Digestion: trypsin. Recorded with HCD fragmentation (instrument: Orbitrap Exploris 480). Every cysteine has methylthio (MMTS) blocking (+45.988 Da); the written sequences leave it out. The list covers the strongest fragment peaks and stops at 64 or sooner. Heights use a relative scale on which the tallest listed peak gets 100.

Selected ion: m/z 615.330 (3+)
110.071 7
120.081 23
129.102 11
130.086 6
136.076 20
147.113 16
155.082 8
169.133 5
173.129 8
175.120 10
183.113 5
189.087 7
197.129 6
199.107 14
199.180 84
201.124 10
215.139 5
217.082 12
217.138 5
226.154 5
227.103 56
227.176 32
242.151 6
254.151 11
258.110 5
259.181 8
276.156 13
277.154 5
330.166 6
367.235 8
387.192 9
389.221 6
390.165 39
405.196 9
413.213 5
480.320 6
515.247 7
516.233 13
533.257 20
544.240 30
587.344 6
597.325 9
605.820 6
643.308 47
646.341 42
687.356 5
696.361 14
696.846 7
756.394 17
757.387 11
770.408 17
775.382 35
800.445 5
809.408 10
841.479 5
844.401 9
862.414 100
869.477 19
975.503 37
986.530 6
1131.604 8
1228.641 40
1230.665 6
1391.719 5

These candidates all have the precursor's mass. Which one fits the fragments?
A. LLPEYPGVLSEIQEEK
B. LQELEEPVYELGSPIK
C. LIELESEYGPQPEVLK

LLPEYPGVLSEIQEEK (A). Matched b and y fragment ions: 15 for A, 2 for B and 3 for C.

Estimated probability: 99%
Interpreted peaks:
129.102 → y1-H2O
130.086 → y1-NH3
136.076 → Imm-Y
147.113 → y1
155.082 → internal PG
173.129 → internal LS-CO
183.113 → internal LS-H2O
189.087 → internal SE-CO
199.107 → internal PE-CO
199.180 → a2
201.124 → internal LS
217.082 → internal SE
227.103 → internal PE
227.176 → b2
242.151 → internal IQ
254.151 → internal PGV
258.110 → internal QE
276.156 → y2
330.166 → internal LSE
367.235 → internal PGVL
387.192 → y3-H2O
390.165 → internal PEY
405.196 → y3
515.247 → y4-H2O
516.233 → y4-NH3
533.257 → y4
544.240 → internal PEYPG
605.820 → y11-H2O++
643.308 → internal PEYPGV
646.341 → y5
687.356 → y12-H2O++
696.361 → y12++
770.408 → b7
775.382 → y6
809.408 → y14++
841.479 → a8
844.401 → y7-H2O
862.414 → y7
869.477 → b8
975.503 → y8
1228.641 → y11
1391.719 → y12